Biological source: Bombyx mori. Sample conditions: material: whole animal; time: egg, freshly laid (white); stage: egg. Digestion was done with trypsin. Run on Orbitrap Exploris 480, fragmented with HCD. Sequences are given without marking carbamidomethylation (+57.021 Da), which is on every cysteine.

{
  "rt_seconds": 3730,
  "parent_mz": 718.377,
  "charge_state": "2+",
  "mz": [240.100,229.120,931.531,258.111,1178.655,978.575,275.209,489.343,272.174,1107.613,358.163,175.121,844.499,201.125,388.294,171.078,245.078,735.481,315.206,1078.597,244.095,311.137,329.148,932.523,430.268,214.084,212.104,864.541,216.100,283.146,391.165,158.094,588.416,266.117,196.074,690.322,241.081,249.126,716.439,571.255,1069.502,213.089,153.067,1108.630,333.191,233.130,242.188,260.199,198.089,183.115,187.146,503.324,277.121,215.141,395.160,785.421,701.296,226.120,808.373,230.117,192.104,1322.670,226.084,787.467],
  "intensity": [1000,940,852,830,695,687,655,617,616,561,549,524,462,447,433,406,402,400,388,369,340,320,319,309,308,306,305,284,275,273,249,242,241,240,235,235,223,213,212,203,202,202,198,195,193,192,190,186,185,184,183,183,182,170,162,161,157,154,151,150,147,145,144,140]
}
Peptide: LDEFSGANVDKLK - 0.99
Modified residues: none | Elemental formula: C63H102N16O22 | Theoretical neutral mass: 1434.7355 Da | Share of listed intensity explained: 28% | Bond coverage: 10 of 12 | Species: Bombyx mori | Precursor neutral mass: 1434.739 Da | Stretches of unproven order: N8-V9, L12-K13
Labelled peaks: 198.089: SGA-H2O internal, 201.125: a2, 216.100: SGA internal, 229.120: b2, 242.188: y2-H2O, 260.199: y2, 329.148: NVD internal, 358.163: b3, 388.294: y3, 503.324: y4, 716.439: y6, 787.467: y7, 844.499: y8, 931.531: y9, 1078.597: y10, 1322.670: y12